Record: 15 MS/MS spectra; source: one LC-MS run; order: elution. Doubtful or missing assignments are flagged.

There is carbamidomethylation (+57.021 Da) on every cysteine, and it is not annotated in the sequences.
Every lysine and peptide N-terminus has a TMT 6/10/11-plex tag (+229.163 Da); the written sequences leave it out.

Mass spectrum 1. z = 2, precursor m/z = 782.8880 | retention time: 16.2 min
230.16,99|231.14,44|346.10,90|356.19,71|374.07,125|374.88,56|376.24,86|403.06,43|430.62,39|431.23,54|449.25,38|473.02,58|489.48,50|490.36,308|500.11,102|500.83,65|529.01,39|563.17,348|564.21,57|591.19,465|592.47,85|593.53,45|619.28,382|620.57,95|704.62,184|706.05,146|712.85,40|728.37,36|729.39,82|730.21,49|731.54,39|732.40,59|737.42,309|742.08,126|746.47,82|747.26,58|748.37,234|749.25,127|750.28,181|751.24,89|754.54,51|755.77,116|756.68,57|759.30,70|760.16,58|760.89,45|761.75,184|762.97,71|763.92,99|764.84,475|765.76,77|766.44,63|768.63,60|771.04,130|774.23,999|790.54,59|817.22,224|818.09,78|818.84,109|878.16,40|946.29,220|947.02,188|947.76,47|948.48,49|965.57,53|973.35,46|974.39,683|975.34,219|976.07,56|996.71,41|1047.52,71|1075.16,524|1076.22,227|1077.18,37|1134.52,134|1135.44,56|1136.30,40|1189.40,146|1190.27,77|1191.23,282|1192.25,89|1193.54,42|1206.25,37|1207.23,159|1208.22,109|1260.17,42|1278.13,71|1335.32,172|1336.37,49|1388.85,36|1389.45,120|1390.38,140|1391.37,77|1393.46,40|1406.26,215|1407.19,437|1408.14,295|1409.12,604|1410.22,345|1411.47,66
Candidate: GSGCPEEENK (confident)
Formula: C58[13C]8H107N15[15N]2O24S; Monoisotopic mass: 1563.7605 Da; Matched intensity: 45%; Backbone bonds with an ion: 7 of 9
Peaks accounted for: a(2) 346.10, b(2)-H2O 356.19, b(2) 374.07, y(1) 376.24, a(3) 403.06, b(3) 431.23, y(2) 490.36, a(4) 563.17, b(4) 591.19, y(3) 619.28, y(4) 748.37, y(4) isotope 749.25, parent-H2O++ 774.23, b(6) 817.22, b(6) isotope 818.09, b(7) 946.29, y(6) 974.39, y(6) isotope 975.34, b(8) 1075.16, b(8) isotope 1076.22, y(7) 1134.52, y(7) isotope 1135.44, b(9) 1189.40, b(9) isotope 1190.27, y(8) 1191.23, y(8) isotope 1192.25

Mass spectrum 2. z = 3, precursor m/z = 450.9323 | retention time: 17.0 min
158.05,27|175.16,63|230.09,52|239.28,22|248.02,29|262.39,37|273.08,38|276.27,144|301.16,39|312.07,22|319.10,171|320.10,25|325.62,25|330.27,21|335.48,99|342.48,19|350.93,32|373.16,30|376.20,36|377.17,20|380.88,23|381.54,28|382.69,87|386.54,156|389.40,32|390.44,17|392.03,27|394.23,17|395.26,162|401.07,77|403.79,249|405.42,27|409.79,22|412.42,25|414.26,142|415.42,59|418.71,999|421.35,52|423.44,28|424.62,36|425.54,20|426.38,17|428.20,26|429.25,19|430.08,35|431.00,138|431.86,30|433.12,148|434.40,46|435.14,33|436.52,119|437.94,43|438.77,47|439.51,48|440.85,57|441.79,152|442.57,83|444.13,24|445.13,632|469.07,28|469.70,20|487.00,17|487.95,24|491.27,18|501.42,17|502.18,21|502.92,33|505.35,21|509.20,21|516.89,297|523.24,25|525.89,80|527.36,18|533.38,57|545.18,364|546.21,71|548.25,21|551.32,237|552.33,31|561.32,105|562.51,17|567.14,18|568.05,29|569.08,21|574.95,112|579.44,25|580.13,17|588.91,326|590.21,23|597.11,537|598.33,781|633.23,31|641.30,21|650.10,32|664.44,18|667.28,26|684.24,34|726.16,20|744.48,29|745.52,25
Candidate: ALHVRPESGR (confident)
Formula: C55[13C]4H100N19[15N]O16; Monoisotopic mass: 1349.7731 Da; Matched intensity: 32%; Backbone bonds with an ion: 5 of 9
Peaks accounted for: y(1) 175.16, b(3)++ 276.27, y(3) 319.10, b(5)++ 403.79, b(2) 414.26, parent-H2O+++ 445.13, b(7)++ or y(9)-H2O++ 516.89, y(5) 545.18, y(5) isotope 546.21, b(3) 551.32, b(3) isotope 552.33, b(9)++ 588.91

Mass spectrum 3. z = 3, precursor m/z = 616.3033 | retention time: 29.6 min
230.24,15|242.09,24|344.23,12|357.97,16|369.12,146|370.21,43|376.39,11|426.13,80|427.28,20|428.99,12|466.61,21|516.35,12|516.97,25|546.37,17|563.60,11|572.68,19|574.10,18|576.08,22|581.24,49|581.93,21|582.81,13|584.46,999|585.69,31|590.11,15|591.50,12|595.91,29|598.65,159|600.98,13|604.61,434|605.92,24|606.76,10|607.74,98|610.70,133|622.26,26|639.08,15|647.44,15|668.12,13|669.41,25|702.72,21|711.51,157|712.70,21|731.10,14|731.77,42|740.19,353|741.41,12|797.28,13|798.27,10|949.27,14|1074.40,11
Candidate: ELTSDSSTENQGPPR (fairly confident)
Formula: C72[13C]4H124N21[15N]O31; Monoisotopic mass: 1845.8907 Da; Matched intensity: 30%; Backbone bonds with an ion: 2 of 14
Peaks accounted for: y(3) 369.12, y(3) isotope 370.21, y(4) 426.13, y(4) isotope 427.28, b(8)-H2O++ 516.97, b(9)-H2O++ 581.24, parent-H2O+++ 610.70, b(11)++ 711.51, b(12)++ 740.19

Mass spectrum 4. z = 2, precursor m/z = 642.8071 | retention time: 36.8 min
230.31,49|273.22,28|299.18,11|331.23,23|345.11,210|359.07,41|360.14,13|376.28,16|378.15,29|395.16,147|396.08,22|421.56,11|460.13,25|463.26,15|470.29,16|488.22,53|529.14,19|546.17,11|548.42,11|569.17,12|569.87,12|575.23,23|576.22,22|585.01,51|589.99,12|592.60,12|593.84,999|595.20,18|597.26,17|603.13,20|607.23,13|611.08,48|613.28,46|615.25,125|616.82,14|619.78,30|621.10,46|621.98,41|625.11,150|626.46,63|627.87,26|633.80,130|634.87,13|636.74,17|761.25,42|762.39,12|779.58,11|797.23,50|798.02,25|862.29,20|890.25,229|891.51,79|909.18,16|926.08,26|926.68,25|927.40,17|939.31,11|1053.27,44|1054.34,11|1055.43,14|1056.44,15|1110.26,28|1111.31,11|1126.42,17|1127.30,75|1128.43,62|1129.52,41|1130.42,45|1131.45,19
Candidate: EESWEYGR (confident)
Formula: C54[13C]4H82N13[15N]O19; Monoisotopic mass: 1283.5985 Da; Matched intensity: 26%; Backbone bonds with an ion: 7 of 7
Peaks accounted for: a(1) 331.23, b(1) 359.07, b(1) isotope 360.14, y(3)-NH3 378.15, y(3) 395.16, y(3) isotope 396.08, a(2) 460.13, b(2) 488.22, b(3) 575.23, parent-H2O++ 633.80, b(4) 761.25, b(4) isotope 762.39, y(6) 797.23, b(5) 890.25, b(6) 1053.27, b(6) isotope 1054.34, b(7) 1110.26, b(7) isotope 1111.31

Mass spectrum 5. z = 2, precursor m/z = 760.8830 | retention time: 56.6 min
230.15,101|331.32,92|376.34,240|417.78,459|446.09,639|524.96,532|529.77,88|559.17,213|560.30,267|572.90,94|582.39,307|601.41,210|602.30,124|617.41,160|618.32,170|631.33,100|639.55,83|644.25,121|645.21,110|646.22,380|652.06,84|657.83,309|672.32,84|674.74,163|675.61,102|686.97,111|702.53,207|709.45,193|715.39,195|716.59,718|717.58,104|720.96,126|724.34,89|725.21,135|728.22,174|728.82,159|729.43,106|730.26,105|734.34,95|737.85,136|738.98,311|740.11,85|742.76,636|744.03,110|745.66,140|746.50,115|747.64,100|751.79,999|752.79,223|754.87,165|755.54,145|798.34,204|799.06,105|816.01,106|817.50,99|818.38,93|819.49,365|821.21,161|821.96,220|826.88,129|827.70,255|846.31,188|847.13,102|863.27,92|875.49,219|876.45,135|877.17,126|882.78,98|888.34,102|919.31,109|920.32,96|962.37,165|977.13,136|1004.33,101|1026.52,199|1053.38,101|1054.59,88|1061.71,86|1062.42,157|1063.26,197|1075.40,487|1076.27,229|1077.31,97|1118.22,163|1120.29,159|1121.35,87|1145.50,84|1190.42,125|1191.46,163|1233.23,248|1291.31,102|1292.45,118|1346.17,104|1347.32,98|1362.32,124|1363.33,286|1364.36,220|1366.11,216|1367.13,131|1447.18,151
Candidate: TDAEAECNILR (confident)
Formula: C59[13C]4H106N17[15N]O23S; Monoisotopic mass: 1519.7503 Da; Matched intensity: 22%; Backbone bonds with an ion: 6 of 10
Peaks accounted for: b(2) 446.09, a(4) 618.32, b(4) 646.22, parent-H2O++ 751.79, b(6) 846.31, b(6) isotope 847.13, y(7) 875.49, y(7) isotope 876.45, y(8) 1004.33, y(9) 1075.40, y(9) isotope 1076.27, b(8) 1120.29, b(8) isotope 1121.35, y(10) 1190.42

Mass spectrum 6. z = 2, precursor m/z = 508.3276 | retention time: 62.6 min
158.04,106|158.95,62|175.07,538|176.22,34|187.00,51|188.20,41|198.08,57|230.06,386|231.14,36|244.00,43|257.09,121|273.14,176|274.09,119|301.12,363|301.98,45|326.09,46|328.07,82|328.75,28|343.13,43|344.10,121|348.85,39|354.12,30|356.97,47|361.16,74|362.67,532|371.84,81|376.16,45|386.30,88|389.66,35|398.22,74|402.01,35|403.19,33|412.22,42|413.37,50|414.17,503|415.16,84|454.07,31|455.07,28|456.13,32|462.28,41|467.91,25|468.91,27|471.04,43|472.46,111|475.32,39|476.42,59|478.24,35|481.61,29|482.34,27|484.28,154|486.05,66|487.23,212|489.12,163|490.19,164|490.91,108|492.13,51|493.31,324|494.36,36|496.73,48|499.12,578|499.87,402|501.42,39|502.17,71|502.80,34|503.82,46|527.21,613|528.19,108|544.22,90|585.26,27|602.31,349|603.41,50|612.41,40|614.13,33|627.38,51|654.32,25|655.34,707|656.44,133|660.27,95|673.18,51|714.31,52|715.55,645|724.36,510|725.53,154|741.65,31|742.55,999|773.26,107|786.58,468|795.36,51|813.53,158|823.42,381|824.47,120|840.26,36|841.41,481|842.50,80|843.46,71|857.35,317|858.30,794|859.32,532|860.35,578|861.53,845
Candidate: ALLQSVR (confident)
Formula: C42[13C]4H83N12[15N]O12; Monoisotopic mass: 1014.6389 Da; Matched intensity: 43%; Backbone bonds with an ion: 6 of 6
Peaks accounted for: y(1)-NH3 158.04, y(1) 175.07, y(2)-NH3 257.09, a(1) 273.14, y(2) 274.09, b(1) 301.12, y(3)-H2O 343.13, y(3)-NH3 344.10, y(3) 361.16, a(2) 386.30, b(2) 414.17, b(2) isotope 415.16, y(4) 489.12, parent-H2O++ 499.12, b(3) 527.21, b(3) isotope 528.19, y(5)-NH3 585.26, y(5) 602.31, y(5) isotope 603.41, a(4) 627.38, b(4) 655.34, b(4) isotope 656.44, y(6) 715.55, b(5)-H2O 724.36, b(5)-H2O isotope 725.53, b(6)-H2O 823.42, b(6) 841.41, b(6) isotope 842.50

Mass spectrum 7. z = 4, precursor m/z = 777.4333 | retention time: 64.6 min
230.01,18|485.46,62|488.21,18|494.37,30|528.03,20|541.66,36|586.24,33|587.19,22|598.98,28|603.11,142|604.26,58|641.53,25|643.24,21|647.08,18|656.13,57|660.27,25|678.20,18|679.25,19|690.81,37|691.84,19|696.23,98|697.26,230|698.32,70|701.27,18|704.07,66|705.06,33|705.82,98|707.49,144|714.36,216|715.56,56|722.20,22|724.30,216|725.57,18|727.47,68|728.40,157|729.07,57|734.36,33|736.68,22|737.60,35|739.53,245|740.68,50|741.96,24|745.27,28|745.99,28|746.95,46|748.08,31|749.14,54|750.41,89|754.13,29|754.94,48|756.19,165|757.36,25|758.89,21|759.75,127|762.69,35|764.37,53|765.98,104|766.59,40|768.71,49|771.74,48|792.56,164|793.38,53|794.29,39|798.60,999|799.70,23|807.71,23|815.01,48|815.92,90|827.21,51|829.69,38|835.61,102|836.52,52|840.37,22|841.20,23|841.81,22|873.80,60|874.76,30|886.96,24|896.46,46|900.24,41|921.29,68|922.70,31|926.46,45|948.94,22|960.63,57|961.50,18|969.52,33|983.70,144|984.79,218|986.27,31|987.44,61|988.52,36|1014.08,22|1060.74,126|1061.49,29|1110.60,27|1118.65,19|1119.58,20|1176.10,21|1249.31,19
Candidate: EEDCHSPTSKPPKPDQPLK (confident)
Formula: C125[13C]16H228N30[15N]4O41S; Monoisotopic mass: 3105.6940 Da; Matched intensity: 30%; Backbone bonds with an ion: 6 of 18
Peaks accounted for: b(2) 488.21, y(13)+++ 707.49, y(4) 714.36, y(4) isotope 715.56, y(9)++ 739.53, b(4)-H2O 745.27, b(15)+++ 798.60, b(5) 900.24, y(6) 926.46, b(6) 987.44, b(6) isotope 988.52, y(13)++ 1060.74

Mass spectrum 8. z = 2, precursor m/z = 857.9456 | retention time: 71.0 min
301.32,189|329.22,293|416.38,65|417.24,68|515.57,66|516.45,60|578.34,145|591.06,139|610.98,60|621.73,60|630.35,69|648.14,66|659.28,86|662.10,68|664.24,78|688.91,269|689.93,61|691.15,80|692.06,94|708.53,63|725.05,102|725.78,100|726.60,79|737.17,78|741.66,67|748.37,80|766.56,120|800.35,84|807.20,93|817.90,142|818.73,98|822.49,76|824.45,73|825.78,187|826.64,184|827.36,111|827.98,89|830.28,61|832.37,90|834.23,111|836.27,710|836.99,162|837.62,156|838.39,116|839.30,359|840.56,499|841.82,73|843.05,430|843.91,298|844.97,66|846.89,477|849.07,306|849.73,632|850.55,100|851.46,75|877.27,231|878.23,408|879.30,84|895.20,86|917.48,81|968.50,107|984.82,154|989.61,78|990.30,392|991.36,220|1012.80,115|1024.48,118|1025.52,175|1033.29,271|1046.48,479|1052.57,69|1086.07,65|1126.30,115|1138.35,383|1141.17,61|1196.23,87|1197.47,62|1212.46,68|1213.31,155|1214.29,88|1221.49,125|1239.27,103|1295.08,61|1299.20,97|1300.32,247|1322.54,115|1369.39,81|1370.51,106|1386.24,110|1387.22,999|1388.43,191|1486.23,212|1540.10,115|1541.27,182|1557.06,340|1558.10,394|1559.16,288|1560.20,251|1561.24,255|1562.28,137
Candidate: VSSSTGEIFTTSNR (fairly confident)
Formula: C69[13C]4H120N19[15N]O27; Monoisotopic mass: 1713.8736 Da; Matched intensity: 16%; Backbone bonds with an ion: 8 of 13
Peaks accounted for: b(1) 329.22, b(2) 416.38, y(5) 578.34, b(5) 691.15, y(6) 725.05, b(6) 748.37, parent-H2O++ 849.07, parent-NH3++ 849.73, b(7) 877.27, b(8) 990.30, b(8) isotope 991.36, y(9) 1024.48, y(11) 1212.46

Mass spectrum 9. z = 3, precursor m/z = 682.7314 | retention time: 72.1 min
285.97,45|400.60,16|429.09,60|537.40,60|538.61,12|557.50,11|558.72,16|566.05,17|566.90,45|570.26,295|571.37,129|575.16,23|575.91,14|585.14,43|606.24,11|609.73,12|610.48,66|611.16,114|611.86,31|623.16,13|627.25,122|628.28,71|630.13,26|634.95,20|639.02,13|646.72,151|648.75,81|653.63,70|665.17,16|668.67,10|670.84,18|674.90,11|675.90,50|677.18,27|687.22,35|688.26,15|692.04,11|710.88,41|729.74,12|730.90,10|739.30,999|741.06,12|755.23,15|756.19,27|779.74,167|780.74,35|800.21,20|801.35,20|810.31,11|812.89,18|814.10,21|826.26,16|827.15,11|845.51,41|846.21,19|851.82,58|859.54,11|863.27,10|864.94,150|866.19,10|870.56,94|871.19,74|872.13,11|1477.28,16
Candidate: QAPPPSQTLAAQGPPK (fairly confident)
Formula: C86[13C]8H154N22[15N]2O26; Monoisotopic mass: 2045.1675 Da; Matched intensity: 51%; Backbone bonds with an ion: 5 of 15
Peaks accounted for: b(2) 429.09, y(3) 570.26, y(3) isotope 571.37, b(9)++ 575.16, b(10)++ or y(10)-H2O++ 611.16, y(4) 627.25, b(11)++ 646.72, b(13)++ 739.30

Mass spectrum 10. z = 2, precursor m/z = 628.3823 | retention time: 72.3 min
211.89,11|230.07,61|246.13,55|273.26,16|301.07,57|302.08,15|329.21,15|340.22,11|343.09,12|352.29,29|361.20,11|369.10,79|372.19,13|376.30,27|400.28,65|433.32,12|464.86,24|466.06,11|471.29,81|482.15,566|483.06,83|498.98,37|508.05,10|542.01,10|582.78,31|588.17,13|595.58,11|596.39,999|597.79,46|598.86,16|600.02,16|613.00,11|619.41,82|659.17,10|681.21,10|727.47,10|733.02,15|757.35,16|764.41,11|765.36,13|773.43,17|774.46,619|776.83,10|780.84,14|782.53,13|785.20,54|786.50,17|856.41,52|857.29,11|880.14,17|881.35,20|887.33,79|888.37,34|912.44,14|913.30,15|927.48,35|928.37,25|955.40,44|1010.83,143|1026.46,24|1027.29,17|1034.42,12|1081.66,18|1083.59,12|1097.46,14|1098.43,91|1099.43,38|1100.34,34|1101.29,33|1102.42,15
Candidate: AVAPLTVEAR (fairly confident)
Formula: C53[13C]4H99N14[15N]O16; Monoisotopic mass: 1254.7499 Da; Matched intensity: 15%; Backbone bonds with an ion: 5 of 9
Peaks accounted for: y(2) 246.13, b(1) 301.07, b(2) 400.28, b(3) 471.29, parent-H2O++ 619.41, y(8) 856.41, y(8) isotope 857.29, b(7) 881.35, y(9) 955.40, b(8) 1010.83

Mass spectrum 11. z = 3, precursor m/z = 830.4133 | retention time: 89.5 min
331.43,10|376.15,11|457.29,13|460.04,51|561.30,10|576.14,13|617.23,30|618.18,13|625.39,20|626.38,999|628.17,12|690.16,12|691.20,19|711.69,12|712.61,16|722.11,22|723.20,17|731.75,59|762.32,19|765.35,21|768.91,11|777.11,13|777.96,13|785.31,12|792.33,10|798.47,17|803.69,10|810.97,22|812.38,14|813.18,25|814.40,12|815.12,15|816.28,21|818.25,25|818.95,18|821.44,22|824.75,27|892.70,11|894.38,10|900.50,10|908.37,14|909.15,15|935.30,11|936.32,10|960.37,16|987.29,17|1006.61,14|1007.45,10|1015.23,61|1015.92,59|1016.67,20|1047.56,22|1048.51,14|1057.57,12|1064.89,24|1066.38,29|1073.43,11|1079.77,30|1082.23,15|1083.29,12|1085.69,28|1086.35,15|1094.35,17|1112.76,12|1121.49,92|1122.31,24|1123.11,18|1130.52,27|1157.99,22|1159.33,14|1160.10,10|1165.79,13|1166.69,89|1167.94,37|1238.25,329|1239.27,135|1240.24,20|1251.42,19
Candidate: TRPEDGGPGAASTSAAAMATVGER (tentative)
Peaks accounted for: y(4) 460.04, y(13)-H2O++ 617.23, y(13)++ 626.38, y(17)-H2O++ 765.35, y(8)-H2O 816.28, b(20)++ 1015.23, b(21)++ 1064.89, y(23)++ 1079.77, b(23)++ 1157.99, b(11) 1238.25, b(11) isotope 1239.27

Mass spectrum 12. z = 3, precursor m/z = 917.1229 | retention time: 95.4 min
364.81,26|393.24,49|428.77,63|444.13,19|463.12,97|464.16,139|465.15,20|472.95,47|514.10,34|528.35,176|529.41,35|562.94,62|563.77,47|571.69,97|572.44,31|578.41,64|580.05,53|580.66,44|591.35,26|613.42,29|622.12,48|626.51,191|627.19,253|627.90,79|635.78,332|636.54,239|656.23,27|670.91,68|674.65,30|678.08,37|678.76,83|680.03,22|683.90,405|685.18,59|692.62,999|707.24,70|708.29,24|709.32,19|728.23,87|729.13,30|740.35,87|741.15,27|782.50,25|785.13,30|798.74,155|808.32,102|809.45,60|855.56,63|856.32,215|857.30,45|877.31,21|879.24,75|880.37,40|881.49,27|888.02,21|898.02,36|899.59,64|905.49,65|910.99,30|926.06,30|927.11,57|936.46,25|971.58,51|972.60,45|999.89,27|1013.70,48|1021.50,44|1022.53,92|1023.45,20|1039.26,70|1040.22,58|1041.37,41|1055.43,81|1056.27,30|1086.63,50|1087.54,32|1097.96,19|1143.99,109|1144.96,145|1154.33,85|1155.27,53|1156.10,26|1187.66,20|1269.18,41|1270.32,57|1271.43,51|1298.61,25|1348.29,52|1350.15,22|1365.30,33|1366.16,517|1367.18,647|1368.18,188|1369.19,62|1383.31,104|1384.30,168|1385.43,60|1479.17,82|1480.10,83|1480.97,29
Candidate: LTFHGAAQSQLPDDCATEDSK (confident)
Formula: C111[13C]8H187N29[15N]2O41S; Monoisotopic mass: 2748.3431 Da; Matched intensity: 47%; Backbone bonds with an ion: 15 of 20
Peaks accounted for: b(2) 444.13, y(2) 463.12, b(7)++ 464.16, b(8)++ 528.35, b(9)++ 571.69, b(3) 591.35, b(10)-NH3++ or b(10)-H2O++ 627.19, b(10)++ 635.78, y(10)++ 683.90, b(11)++ 692.62, y(4) 707.24, y(4) isotope 708.29, b(4) 728.23, b(4) isotope 729.13, y(11)++ 740.35, b(13)++ 798.74, y(5) 808.32, y(5) isotope 809.45, b(6) 856.32, b(6) isotope 857.30, y(6) 879.24, y(6) isotope 880.37, y(7) 1039.26, y(7) isotope 1040.22, b(8) 1055.43, b(8) isotope 1056.27, b(19)++ 1143.99, y(19)-NH3++ or y(19)-H2O++ 1144.96, y(8) 1154.33, y(8) isotope 1155.27

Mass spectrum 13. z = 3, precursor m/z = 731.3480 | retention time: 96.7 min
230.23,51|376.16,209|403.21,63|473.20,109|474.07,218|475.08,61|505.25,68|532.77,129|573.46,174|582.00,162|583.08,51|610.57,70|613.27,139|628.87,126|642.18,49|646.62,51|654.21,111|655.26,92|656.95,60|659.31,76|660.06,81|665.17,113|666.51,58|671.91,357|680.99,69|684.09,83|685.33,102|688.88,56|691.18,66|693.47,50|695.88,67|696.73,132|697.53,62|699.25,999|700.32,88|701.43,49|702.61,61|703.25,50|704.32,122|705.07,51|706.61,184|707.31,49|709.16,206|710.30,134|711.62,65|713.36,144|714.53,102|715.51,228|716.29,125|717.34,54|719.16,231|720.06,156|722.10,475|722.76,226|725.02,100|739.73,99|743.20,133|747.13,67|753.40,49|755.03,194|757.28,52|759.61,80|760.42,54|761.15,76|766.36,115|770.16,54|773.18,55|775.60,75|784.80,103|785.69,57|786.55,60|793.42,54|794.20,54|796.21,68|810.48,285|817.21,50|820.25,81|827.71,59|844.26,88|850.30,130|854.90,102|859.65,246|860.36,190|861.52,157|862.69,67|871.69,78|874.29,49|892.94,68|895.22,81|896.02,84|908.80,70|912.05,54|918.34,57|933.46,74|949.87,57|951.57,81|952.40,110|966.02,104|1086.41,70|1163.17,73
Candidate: CGGCGEDVVGDGAGVVALDR (fairly confident)
Formula: C85[13C]4H147N26[15N]O33S2; Monoisotopic mass: 2191.0201 Da; Matched intensity: 15%; Backbone bonds with an ion: 5 of 19
Peaks accounted for: y(3) 403.21, y(4) 474.07, y(4) isotope 475.08, y(6)-H2O 654.21, y(14)++ 671.91, b(12)++ 696.73, b(5)-H2O 703.25, b(15)++ 810.48, b(6) 850.30, b(16)++ 859.65, b(17)++ 895.22

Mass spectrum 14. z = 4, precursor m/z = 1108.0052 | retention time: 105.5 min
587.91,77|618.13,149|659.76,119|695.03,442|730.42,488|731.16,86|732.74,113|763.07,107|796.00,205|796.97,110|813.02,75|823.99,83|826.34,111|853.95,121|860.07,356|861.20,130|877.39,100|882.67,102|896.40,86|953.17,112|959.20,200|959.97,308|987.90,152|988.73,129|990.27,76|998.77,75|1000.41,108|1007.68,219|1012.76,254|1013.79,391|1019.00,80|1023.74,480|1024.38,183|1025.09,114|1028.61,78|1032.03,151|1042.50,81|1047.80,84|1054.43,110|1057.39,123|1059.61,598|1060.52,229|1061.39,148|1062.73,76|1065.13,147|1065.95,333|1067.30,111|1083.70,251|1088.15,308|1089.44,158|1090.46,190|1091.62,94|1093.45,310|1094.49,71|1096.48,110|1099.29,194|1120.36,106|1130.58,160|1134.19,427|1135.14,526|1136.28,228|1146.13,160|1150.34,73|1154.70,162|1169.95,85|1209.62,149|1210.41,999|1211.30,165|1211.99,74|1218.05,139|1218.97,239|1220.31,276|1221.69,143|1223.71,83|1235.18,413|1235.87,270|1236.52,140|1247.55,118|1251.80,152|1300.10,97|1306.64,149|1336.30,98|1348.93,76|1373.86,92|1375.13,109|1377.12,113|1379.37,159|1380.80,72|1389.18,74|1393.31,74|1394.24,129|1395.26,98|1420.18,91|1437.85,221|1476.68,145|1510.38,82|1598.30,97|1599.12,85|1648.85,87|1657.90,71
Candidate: NPHVQQAAQNAAMGAAQGAMNQPQTQYSATPNYTYSNEM[Oxidation] (leaning); alternatively NPHVQQAAQNAAMGAAQGAM[Oxidation]NQPQTQYSATPNYTYSNEM (doubtful)
The fragments leave the site open.
Peaks accounted for under the best match: b(11)++ 695.03, b(12)++ 730.42, b(13)++ 796.00, b(15)++ 860.07, b(18)++ 987.90, b(19)++ 1023.74, b(8)-H2O 1057.39, y(9) 1134.19, b(21)++ 1146.13, b(22)++ 1210.41, y(10) 1235.18, y(12) 1393.31

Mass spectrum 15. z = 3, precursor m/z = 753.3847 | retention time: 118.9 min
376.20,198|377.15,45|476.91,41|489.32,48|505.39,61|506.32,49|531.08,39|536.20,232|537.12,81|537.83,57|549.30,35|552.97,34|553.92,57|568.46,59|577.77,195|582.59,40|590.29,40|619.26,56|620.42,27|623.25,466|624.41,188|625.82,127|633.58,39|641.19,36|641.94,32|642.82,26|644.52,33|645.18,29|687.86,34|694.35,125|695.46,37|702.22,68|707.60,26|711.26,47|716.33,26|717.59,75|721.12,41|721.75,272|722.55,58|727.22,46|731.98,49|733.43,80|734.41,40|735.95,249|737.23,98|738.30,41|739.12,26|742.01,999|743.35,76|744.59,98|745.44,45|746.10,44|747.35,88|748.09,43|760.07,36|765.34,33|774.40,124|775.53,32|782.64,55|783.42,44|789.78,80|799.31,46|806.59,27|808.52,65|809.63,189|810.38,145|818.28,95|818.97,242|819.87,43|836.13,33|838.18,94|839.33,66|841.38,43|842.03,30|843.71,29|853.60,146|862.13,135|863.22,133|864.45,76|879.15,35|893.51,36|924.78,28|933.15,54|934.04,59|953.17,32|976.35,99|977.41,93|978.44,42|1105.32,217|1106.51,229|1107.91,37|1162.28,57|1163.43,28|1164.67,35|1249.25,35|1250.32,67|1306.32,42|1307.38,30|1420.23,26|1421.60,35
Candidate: LYLDELEGSGNSGASCK (confident)
Formula: C90[13C]8H158N22[15N]2O34S; Monoisotopic mass: 2257.1302 Da; Matched intensity: 30%; Backbone bonds with an ion: 9 of 16
Peaks accounted for: y(1) 376.20, y(1) isotope 377.15, y(2) 536.20, y(2) isotope 537.12, y(10)++ 577.77, b(3) 619.26, b(3) isotope 620.42, y(3) 623.25, y(3) isotope 624.41, b(9)++ 625.82, y(4) 694.35, y(4) isotope 695.46, b(4)-H2O 716.33, parent-H2O+++ 747.35, b(14)++ 818.28, y(6) 838.18, y(6) isotope 839.33, b(15)++ 862.13, b(6) 976.35, b(7) 1105.32

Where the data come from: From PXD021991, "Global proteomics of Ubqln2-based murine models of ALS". Species in the dataset: Homo sapiens and Mus musculus. Enzyme: trypsin. Acquired with CID fragmentation. Fragments were measured at unit resolution, so match them within 0.5 m/z.